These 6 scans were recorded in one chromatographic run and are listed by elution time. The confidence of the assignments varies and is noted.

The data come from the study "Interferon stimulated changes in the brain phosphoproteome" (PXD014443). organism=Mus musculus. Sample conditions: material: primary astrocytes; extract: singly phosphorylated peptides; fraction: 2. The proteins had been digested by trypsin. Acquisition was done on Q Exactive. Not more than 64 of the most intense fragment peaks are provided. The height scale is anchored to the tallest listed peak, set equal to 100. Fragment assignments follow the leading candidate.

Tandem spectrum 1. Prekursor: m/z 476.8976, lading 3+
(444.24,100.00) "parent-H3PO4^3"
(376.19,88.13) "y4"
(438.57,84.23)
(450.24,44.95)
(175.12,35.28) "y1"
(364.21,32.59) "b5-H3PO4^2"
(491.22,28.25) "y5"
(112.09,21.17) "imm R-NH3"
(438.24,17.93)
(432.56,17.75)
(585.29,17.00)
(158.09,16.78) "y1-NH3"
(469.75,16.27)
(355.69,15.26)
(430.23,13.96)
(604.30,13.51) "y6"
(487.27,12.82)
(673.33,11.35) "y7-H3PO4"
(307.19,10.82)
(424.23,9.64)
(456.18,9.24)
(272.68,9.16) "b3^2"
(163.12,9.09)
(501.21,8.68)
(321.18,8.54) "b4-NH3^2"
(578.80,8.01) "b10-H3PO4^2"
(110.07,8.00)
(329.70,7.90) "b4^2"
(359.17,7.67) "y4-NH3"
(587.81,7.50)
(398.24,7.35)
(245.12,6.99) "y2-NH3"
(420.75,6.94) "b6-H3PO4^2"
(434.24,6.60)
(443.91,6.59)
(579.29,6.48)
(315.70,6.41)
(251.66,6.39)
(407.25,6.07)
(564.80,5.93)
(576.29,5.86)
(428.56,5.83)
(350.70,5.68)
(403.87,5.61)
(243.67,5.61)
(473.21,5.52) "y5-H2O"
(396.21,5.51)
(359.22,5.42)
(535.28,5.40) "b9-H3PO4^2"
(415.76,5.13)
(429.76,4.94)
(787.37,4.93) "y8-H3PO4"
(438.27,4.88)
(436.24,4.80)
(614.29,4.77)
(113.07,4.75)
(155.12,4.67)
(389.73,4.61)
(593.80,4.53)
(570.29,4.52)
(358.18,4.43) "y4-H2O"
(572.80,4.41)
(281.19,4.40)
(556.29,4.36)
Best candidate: [iTRAQ4plex]-SRRNS[Phospho]LDGGSR
Probability: 98%
Next best: nothing close
PTMs: an iTRAQ 4-plex tag on the N-terminus and phosphorylation on S5
Observed mass: 1427.671 Da

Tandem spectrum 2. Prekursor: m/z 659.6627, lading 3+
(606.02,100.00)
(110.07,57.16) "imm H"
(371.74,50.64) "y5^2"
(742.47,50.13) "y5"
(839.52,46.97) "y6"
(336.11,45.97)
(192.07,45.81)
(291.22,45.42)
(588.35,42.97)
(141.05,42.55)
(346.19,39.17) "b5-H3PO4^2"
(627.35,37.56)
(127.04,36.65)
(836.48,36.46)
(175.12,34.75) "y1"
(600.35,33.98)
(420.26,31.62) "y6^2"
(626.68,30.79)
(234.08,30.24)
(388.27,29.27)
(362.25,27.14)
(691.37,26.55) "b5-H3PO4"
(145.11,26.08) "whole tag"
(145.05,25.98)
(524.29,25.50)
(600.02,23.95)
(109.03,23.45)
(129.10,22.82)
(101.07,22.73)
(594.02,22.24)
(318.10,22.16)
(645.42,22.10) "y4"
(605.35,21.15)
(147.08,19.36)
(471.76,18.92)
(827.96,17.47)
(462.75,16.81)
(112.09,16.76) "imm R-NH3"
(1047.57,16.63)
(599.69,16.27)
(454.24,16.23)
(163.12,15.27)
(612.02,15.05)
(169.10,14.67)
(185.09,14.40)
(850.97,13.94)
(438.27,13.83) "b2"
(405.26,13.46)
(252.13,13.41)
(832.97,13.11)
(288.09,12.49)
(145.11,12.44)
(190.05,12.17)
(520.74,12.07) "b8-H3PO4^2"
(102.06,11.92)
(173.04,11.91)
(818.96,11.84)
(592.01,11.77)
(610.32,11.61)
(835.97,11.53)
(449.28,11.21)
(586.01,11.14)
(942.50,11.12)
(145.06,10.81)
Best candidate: [iTRAQ4plex]-HRPSS[Phospho]PAT[Phospho]PPPK[iTRAQ4plex]TR
Probability: 70%
Next best: [iTRAQ4plex]-HRPS[Phospho]SPAT[Phospho]PPPK[iTRAQ4plex]TR - 20%
Observed mass: 1975.966 Da

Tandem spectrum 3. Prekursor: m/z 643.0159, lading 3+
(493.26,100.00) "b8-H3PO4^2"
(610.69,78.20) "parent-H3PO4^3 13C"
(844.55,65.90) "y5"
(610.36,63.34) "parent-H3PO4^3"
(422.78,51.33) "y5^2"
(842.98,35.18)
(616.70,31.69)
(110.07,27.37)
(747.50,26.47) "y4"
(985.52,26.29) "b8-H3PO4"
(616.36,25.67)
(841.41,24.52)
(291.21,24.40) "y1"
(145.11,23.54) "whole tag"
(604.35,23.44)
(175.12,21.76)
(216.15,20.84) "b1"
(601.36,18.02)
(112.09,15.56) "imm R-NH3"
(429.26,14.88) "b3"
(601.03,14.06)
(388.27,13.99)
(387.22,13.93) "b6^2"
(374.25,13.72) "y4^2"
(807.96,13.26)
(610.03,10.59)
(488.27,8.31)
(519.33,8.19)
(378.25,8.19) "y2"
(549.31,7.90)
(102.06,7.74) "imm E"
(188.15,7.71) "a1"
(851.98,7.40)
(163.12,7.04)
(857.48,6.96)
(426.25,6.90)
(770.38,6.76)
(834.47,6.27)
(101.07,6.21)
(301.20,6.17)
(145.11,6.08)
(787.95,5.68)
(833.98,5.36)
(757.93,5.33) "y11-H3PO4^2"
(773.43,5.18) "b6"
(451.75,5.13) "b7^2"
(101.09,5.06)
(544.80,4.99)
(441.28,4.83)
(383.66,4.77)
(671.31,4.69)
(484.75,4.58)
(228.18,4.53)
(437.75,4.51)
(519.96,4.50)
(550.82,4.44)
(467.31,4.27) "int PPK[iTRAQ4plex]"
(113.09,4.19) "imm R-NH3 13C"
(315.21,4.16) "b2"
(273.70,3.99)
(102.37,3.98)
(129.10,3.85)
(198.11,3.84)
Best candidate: [iTRAQ4plex]-AVNSTRET[Phospho]PPK[iTRAQ4plex]SK[iTRAQ4plex]
Probability: 99%
Next best: nothing close
PTMs: an iTRAQ 4-plex tag on the N-terminus, phosphorylation on T8, an iTRAQ 4-plex tag on K11 and an iTRAQ 4-plex tag on K13
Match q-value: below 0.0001
Observed mass: 1926.026 Da

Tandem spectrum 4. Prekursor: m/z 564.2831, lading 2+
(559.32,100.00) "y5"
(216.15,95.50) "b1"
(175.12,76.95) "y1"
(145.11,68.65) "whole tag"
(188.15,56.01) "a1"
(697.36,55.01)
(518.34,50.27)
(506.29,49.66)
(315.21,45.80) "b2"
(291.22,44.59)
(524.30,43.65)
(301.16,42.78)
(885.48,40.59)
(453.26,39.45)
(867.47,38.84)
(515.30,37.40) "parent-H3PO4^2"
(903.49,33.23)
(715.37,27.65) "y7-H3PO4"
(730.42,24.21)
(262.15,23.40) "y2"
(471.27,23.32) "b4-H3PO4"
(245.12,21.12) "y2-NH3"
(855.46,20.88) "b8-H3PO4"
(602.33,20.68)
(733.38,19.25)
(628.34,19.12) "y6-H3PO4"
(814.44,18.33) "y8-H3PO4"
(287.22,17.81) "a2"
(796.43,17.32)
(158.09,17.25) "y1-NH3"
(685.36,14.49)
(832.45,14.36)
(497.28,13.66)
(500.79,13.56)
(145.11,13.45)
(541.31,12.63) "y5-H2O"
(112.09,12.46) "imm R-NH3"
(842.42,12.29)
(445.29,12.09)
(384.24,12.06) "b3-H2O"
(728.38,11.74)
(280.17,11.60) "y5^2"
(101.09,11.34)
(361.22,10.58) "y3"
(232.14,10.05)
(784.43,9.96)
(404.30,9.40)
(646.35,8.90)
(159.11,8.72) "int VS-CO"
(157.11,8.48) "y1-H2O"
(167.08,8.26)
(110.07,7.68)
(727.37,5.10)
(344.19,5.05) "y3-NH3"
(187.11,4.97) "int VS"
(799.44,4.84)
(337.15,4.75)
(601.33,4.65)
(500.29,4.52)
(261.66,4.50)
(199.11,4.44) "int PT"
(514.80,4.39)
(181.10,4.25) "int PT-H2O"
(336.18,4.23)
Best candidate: [iTRAQ4plex]-AVSS[Phospho]PTVSR
Probability: 50%
Next best: [iTRAQ4plex]-AVS[Phospho]SPTVSR - 50%
Observed mass: 1126.552 Da

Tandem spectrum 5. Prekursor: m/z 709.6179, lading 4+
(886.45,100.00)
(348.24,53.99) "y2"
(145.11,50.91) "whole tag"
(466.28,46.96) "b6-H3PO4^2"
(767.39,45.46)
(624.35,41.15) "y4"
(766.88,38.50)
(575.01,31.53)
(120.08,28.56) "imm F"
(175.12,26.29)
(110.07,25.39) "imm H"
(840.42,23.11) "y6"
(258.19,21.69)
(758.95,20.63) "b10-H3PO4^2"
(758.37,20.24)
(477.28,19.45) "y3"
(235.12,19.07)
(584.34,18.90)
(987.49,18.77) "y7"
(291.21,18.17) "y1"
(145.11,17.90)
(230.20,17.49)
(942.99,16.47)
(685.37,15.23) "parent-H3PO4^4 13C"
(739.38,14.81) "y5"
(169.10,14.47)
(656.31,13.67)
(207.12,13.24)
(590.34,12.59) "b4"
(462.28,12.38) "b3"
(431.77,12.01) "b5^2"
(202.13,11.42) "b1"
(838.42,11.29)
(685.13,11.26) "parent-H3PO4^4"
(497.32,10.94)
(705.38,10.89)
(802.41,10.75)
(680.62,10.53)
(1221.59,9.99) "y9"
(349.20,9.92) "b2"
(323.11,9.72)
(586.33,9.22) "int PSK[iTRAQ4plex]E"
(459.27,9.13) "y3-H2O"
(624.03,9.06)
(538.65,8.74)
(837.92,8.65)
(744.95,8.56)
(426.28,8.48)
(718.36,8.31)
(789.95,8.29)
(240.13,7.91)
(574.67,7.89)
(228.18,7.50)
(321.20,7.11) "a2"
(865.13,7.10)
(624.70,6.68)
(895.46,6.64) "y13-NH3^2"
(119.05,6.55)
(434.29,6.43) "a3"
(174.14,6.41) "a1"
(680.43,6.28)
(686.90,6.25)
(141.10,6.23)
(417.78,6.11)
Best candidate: [iTRAQ4plex]-GFLQK[iTRAQ4plex]S[Phospho]PSK[iTRAQ4plex]EPHFTDFEGK[iTRAQ4plex]
Probability: 98%
Next best: nothing close
PTMs: an iTRAQ 4-plex tag on the N-terminus, an iTRAQ 4-plex tag on K5, phosphorylation on S6, an iTRAQ 4-plex tag on K9 and an iTRAQ 4-plex tag on K19
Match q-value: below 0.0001
Observed mass: 2834.442 Da

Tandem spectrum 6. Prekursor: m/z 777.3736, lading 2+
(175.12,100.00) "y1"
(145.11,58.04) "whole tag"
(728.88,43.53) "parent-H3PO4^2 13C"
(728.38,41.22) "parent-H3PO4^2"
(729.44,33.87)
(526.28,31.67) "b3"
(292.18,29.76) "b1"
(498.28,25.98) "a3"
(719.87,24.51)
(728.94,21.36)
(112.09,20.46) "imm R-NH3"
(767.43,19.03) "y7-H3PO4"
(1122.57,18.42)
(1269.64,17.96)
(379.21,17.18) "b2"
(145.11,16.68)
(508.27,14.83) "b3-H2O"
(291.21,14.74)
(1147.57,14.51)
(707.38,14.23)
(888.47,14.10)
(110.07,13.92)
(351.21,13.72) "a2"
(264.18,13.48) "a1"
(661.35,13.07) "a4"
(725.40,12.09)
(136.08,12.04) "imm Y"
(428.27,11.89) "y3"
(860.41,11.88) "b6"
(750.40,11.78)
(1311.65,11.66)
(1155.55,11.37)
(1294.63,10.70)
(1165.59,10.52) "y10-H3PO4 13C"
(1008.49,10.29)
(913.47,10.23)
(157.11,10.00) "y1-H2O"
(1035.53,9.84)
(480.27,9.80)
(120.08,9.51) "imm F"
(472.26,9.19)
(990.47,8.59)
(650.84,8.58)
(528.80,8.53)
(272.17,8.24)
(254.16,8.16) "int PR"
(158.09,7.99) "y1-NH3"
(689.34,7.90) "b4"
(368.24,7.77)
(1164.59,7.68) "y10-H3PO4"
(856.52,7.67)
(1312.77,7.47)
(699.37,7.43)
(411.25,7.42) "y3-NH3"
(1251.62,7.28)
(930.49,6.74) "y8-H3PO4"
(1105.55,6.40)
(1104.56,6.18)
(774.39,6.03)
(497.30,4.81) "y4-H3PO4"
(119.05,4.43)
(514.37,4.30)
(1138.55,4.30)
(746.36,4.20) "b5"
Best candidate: [iTRAQ4plex]-FSFYGNVS[Phospho]PRR
Probability: 99%
Next best: nothing close
PTMs: an iTRAQ 4-plex tag on the N-terminus and phosphorylation on S8
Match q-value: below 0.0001
Observed mass: 1552.733 Da